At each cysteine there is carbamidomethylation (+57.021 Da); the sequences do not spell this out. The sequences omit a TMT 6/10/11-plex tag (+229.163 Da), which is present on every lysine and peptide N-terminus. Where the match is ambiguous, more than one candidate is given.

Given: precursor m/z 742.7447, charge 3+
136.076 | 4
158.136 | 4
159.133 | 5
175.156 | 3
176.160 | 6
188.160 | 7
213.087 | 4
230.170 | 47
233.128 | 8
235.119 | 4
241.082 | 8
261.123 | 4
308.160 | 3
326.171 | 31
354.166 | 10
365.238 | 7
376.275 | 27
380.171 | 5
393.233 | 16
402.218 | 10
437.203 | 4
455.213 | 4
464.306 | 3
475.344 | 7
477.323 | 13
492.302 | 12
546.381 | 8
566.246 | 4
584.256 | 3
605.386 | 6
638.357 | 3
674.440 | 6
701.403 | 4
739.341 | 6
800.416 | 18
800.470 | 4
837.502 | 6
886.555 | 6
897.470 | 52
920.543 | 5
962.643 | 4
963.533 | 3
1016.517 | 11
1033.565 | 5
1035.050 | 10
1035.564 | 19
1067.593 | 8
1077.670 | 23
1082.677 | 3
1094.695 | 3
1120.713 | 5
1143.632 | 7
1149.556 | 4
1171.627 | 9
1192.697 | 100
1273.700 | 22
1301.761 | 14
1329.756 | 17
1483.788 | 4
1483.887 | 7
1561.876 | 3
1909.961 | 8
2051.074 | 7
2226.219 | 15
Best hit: YVLKDDHPYCTK, firm
Modifications: only the fixed ones | Formula: C93[13C]12H163N20[15N]3O27S | Precursor mass error: -0.0 ppm | Share of listed intensity explained: 59% | Measured neutral mass: 2225.212 Da | Residues the ladder does not order: Y9-C10
Identified fragments:
ion	m/z
imm. Y	136.08
whole tag	230.17
internal PY-CO	233.13
internal HP	235.12
internal PY	261.12
a1	365.24
y1	376.28
b1	393.23
a2	464.31
y2	477.32
b2	492.30
b3	605.39
internal LKDD	701.40
y4	800.42
y5	897.47
b4	962.64
y6-H2O	1016.52
b5	1077.67
y7	1149.56
b6	1192.70
a7	1301.76
b7	1329.76
precursor	2226.22

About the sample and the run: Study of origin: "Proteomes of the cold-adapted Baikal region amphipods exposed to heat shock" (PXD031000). Experimental condition: organism: Eulimnogammarus verrucosus; material: whole body; mixed conditions: heat shock (24.6 °C, 24 h), control 6 °C before and after exposition, pooled reference. The peptides come from proteins digested with trypsin. Instrument = Q Exactive. Fragment m/z values are singly charged equivalents where a charge could be assigned, and as recorded otherwise.